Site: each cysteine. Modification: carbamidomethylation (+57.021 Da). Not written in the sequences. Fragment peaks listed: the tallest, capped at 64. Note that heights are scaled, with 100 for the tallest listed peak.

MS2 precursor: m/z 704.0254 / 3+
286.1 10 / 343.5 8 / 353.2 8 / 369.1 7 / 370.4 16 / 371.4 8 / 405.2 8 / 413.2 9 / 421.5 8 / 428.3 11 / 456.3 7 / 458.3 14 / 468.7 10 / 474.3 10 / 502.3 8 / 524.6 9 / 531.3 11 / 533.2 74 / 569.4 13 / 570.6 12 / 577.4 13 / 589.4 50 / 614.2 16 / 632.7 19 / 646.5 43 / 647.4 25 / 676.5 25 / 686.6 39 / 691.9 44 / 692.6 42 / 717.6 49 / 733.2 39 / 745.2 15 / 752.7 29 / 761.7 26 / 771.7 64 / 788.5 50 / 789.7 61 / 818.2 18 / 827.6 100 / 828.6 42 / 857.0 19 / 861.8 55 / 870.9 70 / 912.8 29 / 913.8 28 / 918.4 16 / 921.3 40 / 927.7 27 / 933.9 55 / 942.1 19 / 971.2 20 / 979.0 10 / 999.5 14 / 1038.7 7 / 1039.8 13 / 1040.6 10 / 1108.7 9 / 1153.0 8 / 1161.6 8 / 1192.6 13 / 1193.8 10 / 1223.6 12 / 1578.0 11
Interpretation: ADALSMIGTAYEVAALYNTK(+8.01) (very strong)
PTMs: a heavy SILAC label on K20 | Monoisotopic mass: 2109.0544 Da | Precursor mass error: +0.0 ppm | Matched intensity: 38% | Bonds covered: 9 of 19 | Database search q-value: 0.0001
Annotated peaks: 370.4 = y3, 458.3 = b5, 533.2 = y4, 589.4 = b6, 646.5 = y5, 676.5 = y12²⁺, 717.6 = y6, 733.2 = b15²⁺, 752.7 = y14-H2O²⁺, 761.7 = y14²⁺, 788.5 = y7, 789.7 = b16²⁺, 818.2 = y15-H2O²⁺, 870.9 = y16²⁺ or b17²⁺, 1161.6 = y10-H2O, 1223.6 = b12, 1578.0 = b16

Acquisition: Source species: Staphylococcus aureus subsp. aureus str. Newman. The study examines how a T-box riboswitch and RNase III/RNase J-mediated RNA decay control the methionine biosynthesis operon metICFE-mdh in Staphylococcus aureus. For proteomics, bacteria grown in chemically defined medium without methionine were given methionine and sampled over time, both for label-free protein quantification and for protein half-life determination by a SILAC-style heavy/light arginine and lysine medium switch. The sample: strain: Newman; material: cells; medium: chemically defined medium without methionine; treatment: methionine addition after methionine deprivation; dose: 10 mM methionine. enzyme=trypsin. Fragment m/z values are accurate only to about 0.5.